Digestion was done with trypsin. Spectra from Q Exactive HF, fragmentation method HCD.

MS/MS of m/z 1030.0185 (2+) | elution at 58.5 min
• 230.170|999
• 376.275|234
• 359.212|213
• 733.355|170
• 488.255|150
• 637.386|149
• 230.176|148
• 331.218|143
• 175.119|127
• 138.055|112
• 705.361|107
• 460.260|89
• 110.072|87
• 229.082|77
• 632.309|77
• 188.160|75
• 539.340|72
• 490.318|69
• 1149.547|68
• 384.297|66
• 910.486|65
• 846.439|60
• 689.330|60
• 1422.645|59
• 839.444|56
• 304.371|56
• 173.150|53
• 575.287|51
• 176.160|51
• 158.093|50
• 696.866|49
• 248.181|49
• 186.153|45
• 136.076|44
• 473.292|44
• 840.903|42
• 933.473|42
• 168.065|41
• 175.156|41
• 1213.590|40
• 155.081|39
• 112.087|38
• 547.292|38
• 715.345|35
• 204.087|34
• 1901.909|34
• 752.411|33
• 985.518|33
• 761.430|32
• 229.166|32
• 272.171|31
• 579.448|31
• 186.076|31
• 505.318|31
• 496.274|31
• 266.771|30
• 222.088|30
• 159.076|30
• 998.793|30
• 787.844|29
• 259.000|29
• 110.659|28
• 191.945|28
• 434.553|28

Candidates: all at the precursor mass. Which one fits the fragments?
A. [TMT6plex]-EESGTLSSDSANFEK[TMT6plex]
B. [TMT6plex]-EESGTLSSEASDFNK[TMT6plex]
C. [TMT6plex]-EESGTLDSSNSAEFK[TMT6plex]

Answer: B
In terms of matched b and y ions, the counts are 10 for A, 16 for B and 8 for C.

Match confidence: near certain, 99%
Peak assignments:
tag ion 230.170
a1 331.218
b1 359.212
y1 376.275
a2 460.260
y2-NH3 473.292
b2 488.255
y2 490.318
a3 547.292
b3 575.287
b4 632.309
y3 637.386
y11-H2O^2 705.361
b5-H2O 715.345
b5 733.355
y4 752.411
y5 839.444
b6 846.439
y6 910.486
b7 933.473
b9 1149.547
y9 1213.590
b12 1422.645